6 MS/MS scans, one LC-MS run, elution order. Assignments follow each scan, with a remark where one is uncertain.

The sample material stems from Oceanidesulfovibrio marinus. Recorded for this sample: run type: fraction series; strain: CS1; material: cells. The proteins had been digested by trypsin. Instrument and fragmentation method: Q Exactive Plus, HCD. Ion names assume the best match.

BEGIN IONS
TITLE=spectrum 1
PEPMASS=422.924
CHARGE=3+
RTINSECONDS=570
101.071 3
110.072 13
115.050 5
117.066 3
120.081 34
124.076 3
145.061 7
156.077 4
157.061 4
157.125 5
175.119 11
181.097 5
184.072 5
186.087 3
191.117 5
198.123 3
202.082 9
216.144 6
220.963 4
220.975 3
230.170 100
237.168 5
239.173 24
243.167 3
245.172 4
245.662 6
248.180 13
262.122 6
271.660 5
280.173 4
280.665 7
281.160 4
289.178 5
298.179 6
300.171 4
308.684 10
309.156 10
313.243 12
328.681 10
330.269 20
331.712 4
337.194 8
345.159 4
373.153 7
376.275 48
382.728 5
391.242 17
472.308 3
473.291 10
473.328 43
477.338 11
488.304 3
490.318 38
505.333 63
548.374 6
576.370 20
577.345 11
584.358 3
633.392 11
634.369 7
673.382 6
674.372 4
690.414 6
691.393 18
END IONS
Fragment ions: 376.275 [y1 +K(+229.16)]; 490.318 [y2 +N]; 245.662 [y2++]; 577.345 [y3 +S]; 289.178 [y3++]; 634.369 [y4 +G]; 691.393 [y5 +G]; 505.333 [b2 +K(+229.16)F]; 576.370 [b3 +A]; 633.392 [b4 +G]; 690.414 [b5 +G]; 472.308 [y2-H2O]; 473.291 [y2-NH3]; 280.665 [y3-NH3++]; 674.372 [y5-NH3]; 488.304 [b2-NH3]; 280.173 [b3-NH3++]; 308.684 [b4-NH3++]; 673.382 [b5-NH3]; 337.194 [b5-NH3++]; 330.269 [a1]; 477.338 [a2]; 548.374 [a3]; 115.050 [GG internal]; 117.066 [GS-CO internal]; 145.061 [GS internal]; 184.072 [SN-H2O internal]; 186.087 [AGG internal]; 202.082 [SN internal]; 120.081 [Imm-F]; 230.170 [whole tag]
Peptide: K(+229.16)FAGGSNK(+229.16)
ID confidence: low, 60%
Other possibilities: (+229.16)-KFAGGSNK(+229.16) (very low, 20%)
Localization is not certain.

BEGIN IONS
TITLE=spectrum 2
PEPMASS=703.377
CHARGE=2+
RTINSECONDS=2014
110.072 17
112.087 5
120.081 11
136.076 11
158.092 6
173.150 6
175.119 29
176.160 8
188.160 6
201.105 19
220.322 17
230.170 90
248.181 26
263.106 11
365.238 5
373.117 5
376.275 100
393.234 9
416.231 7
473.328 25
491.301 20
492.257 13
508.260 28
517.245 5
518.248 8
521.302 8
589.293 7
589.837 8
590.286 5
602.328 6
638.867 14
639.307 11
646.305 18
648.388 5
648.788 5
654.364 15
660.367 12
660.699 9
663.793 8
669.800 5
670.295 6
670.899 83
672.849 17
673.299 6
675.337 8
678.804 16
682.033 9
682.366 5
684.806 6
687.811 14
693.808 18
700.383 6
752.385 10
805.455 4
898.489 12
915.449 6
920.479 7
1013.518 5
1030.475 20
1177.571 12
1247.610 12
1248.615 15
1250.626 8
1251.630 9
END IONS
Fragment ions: 376.275 [y1 +K(+229.16)]; 491.301 [y2 +N(+0.98)]; 654.364 [y3 +Y]; 898.489 [y5 +MI]; 1013.518 [y6 +D]; 393.234 [b1 +(+229.16)-Y]; 508.260 [b2 +D]; 639.307 [b3 +M]; 752.385 [b4 +I]; 915.449 [b5 +Y]; 1030.475 [b6 +N(+0.98)]; 365.238 [a1]; 136.076 [Imm-Y]; 230.170 [whole tag]
Peptide: (+229.16)-YDMIYN(+0.98)K(+229.16)
ID confidence: high, 99%
Monoisotopic mass: 1404.7365 Da
Residues the ladder does not order: none

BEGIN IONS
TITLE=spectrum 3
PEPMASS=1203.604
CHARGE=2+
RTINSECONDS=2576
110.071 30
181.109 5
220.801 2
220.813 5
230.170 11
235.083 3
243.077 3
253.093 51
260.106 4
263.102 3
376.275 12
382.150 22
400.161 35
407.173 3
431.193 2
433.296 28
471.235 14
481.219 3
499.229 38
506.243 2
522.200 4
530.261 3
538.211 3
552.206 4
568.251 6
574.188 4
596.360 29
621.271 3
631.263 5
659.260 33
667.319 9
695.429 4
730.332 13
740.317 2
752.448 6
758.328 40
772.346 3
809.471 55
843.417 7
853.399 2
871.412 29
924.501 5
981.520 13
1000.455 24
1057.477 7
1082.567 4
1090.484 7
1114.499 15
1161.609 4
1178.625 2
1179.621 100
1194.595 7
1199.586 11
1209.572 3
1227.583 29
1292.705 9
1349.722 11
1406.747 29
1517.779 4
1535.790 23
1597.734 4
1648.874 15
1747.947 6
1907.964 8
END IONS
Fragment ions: 376.275 [y1 +K(+229.16)]; 433.296 [y2 +G]; 596.360 [y3 +Y]; 695.429 [y4 +V]; 752.448 [y5 +G]; 809.471 [y6 +G]; 924.501 [y7 +D]; 981.520 [y8 +G]; 1082.567 [y9 +T]; 1179.621 [y10 +P]; 1292.705 [y11 +L]; 1349.722 [y12 +G]; 1406.747 [y13 +G]; 1535.790 [y14 +E]; 1648.874 [y15 +I]; 1747.947 [y16 +V]; 1907.964 [y17 +C(+57.02)]; 253.093 [b2 +HD]; 400.161 [b3 +F]; 499.229 [b4 +V]; 659.260 [b5 +C(+57.02)]; 758.328 [b6 +V]; 871.412 [b7 +I]; 1000.455 [b8 +E]; 1057.477 [b9 +G]; 1114.499 [b10 +G]; 1227.583 [b11 +L]; 1597.734 [b15]; 1161.609 [y10-H2O]; 1517.779 [y14-H2O]; 235.083 [b2-H2O]; 382.150 [b3-H2O]; 481.219 [b4-H2O]; 740.317 [b6-H2O]; 853.399 [b7-H2O]; 1209.572 [b11-H2O]; 471.235 [a4]; 631.263 [a5]; 730.332 [a6]; 843.417 [a7]; 1199.586 [a11]; 1194.595 [p-H2O++]; 260.106 [VC(+57.02) internal]; 263.102 [DF internal]; 407.173 [FVC(+57.02) internal]; 506.243 [FVC(+57.02)V internal]; 522.200 [DFVC(+57.02) internal]; 110.071 [Imm-H]; 230.170 [whole tag]
Peptide: HDFVC(+57.02)VIEGGLPTGDGGVYGK(+229.16)
ID confidence: high, 99%
Monoisotopic mass: 2405.1888 Da
Residues the ladder does not order: H1-D2

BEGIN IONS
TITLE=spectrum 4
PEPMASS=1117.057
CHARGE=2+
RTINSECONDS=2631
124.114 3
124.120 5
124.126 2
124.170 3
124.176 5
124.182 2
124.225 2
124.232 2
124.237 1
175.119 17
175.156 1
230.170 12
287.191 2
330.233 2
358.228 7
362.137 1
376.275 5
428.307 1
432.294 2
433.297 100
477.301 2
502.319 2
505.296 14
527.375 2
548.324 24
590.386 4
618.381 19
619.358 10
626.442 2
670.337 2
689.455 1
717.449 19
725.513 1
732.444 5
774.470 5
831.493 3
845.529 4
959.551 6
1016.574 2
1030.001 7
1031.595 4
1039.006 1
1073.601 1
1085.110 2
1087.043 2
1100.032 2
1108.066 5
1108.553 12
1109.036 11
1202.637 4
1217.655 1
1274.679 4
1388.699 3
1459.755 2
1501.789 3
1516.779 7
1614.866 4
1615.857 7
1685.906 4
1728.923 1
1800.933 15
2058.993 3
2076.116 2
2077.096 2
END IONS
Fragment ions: 175.119 [y1 +R]; 2058.993 [b17]; 1108.066 [p-H2O++]; 1108.553 [p-NH3++]; 230.170 [whole tag]
Peptide: (+229.16)-AAFEAYGEVNSVNLINDR with a sodium ion in place of a proton (+21.982 Da); the site is not settled
ID confidence: low, 40%

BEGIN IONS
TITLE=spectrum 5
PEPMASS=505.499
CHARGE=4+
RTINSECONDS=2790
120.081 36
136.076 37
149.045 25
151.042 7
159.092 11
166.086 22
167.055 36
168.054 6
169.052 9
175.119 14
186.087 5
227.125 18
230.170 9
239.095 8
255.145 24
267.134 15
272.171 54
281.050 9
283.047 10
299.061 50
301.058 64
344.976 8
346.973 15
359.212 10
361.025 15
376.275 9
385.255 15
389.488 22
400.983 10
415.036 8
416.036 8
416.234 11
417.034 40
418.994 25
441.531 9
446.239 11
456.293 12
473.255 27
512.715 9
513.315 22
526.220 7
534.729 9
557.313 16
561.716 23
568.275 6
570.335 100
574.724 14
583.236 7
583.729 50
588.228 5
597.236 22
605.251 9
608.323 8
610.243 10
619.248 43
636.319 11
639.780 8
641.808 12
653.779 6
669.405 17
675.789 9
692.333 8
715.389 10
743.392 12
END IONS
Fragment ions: 175.119 [y1 +R]; 272.171 [y2 +P]; 385.255 [y3 +I]; 456.293 [y4 +A]; 513.315 [y5 +G]; 570.335 [y6 +G]; 669.405 [y7 +V]; 568.275 [y11++]; 641.808 [y12++ +F]; 692.333 [y13++ +T]; 416.234 [b2 +(+229.16)-GE]; 473.255 [b3 +G]; 636.319 [b4 +Y]; 255.145 [y2-NH3]; 608.323 [a4]; 186.087 [GGA internal]; 120.081 [Imm-F]; 136.076 [Imm-Y]; 230.170 [whole tag]
Peptide: (+229.16)-GEGYTFEDAIVGGAIPR and a calcium ion in place of two protons (+37.947 Da), position not fixed by the fragments
ID confidence: fairly high, 90%

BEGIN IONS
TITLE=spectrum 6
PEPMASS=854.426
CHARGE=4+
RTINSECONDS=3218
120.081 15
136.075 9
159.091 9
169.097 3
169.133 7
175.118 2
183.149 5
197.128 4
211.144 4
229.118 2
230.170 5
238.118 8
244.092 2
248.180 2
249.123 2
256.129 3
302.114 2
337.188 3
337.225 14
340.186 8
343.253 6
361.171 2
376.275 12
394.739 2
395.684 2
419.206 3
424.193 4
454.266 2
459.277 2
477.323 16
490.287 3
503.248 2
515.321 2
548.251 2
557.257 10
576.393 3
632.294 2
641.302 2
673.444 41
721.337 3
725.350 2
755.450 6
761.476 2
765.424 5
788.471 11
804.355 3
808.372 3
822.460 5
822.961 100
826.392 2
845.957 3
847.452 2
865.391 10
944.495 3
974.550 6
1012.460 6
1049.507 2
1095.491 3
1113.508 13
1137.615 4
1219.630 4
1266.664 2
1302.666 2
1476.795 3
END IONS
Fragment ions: 376.275 [y1 +K(+229.16)]; 477.323 [y2 +T]; 576.393 [y3 +V]; 673.444 [y4 +P]; 337.225 [y4++]; 788.471 [y5 +D]; 394.739 [y5++]; 974.550 [y6 +W]; 1137.615 [y7 +Y]; 1266.664 [y8 +E]; 1476.795 [y10 +PI]; 459.277 [b3 +(+229.16)-SAA]; 721.337 [b5 +M(+15.99)D]; 808.372 [b6 +S]; 865.391 [b7 +G]; 1012.460 [b8 +F]; 1113.508 [b9 +T]; 1049.507 [b9-CH4SO]; 1095.491 [b9-H2O]; 169.097 [PA internal]; 169.133 [PV-CO internal]; 183.149 [PI-CO internal]; 197.128 [PV internal]; 211.144 [PI internal]; 229.118 [VE internal]; 238.118 [PAS-H2O internal]; 244.092 [DQ internal]; 249.123 [FT internal]; 256.129 [PAS internal]; 302.114 [WD internal]; 340.186 [PIE internal]; 454.266 [PASVV internal]; 503.248 [PIEY internal]; 804.355 [PIEYWD internal]; 120.081 [Imm-F]; 136.075 [Imm-Y]; 159.091 [Imm-W]; 230.170 [whole tag]
Peptide: (+229.16)-SAAM(+15.99)DSGFTPASVVEDQPIEYWDPVTK(+229.16)
ID confidence: high, 99%
Monoisotopic mass: 3413.6743 Da
Specificity: one end was not made by the enzyme
Residues the ladder does not order: S1-A3, M4-D5, P10-Q17, P18-I19